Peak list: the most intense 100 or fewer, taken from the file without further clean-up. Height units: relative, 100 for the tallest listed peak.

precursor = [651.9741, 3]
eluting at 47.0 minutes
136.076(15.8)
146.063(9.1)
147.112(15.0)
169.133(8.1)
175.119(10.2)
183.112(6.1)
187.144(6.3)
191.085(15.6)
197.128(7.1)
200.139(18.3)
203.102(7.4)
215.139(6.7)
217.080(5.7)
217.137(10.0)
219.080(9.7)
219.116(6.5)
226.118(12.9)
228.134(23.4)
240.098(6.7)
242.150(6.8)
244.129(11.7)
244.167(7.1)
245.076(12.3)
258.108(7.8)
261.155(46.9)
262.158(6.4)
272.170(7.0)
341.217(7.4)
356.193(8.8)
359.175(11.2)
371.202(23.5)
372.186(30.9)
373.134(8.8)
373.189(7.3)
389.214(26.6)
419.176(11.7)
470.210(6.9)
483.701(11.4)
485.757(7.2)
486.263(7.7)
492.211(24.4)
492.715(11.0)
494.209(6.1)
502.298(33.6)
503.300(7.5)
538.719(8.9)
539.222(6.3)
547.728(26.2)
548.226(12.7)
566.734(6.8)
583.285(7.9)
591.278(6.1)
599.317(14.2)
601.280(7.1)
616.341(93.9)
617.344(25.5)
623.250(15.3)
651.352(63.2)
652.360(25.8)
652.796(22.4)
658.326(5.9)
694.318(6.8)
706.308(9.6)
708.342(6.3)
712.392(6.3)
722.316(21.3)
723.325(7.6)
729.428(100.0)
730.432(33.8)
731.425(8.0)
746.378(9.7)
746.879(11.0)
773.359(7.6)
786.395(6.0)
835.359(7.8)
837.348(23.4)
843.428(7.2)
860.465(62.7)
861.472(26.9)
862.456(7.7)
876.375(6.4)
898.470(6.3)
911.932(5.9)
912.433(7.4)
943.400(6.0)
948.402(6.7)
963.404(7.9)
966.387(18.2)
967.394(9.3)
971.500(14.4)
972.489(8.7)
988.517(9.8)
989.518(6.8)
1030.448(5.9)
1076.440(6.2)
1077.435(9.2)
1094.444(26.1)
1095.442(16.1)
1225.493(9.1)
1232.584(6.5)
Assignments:
147.112 → y1
261.155 → y2
389.214 → y3
502.298 → y4
616.341 → y5
729.428 → y6
860.465 → y7
988.517 → y8
1232.584 → y10
911.932 → y15^2
219.080 → b2
494.209 → b4
623.250 → b5
722.316 → b6
837.348 → b7
419.176 → b7^2
966.387 → b8
483.701 → b8^2
1094.444 → b9
547.728 → b9^2
1225.493 → b10
244.129 → y2-NH3
371.202 → y3-H2O
372.186 → y3-NH3
599.317 → y5-NH3
712.392 → y6-NH3
843.428 → y7-NH3
971.500 → y8-NH3
786.395 → y13-NH3^2
658.326 → b6-CH4SO
1030.448 → b9-CH4SO
1076.440 → b9-H2O
1077.435 → b9-NH3
538.719 → b9-H2O^2
191.085 → a2
200.139 → internal LN-CO
217.080 → internal DE-CO
228.134 → internal LN
240.098 → internal EQ-H2O
242.150 → internal IQ
245.076 → internal DE
258.108 → internal EQ
341.217 → internal LNI
356.193 → internal NIQ
359.175 → internal MLN
373.134 → internal DEQ
373.189 → internal QML
492.211 → internal SM(+15.99)KE
262.158 → y2 M+1
503.300 → y4 M+1
539.222 → b9-H2O^2 M+1
548.226 → b9^2 M+1
617.344 → y5 M+1
723.325 → b6 M+1
730.432 → y6 M+1
861.472 → y7 M+1
912.433 → y15^2 M+1
967.394 → b8 M+1
989.518 → y8 M+1
1095.442 → b9 M+1
Proposed peptide: MSM(+15.99)KEVDEQMLNIQNK
How sure: fairly confident
Alternatives: M(+15.99)SMKEVDEQMLNIQNK - doubtful
Same sequence; the site is what is uncertain.
Molecular formula: C79H136N22O29S3; Monoisotopic mass: 1952.9006 Da; Precursor mass error: -0.1 ppm; Intensity explained: 72%; Cleavages seen: 14 of 15; Measured neutral mass: 1952.900 Da; Order not shown by the fragments: M3-K4

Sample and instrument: The analysed material came from Nasonia vitripennis. Protein cleavage by trypsin. Measured on Q Exactive HF.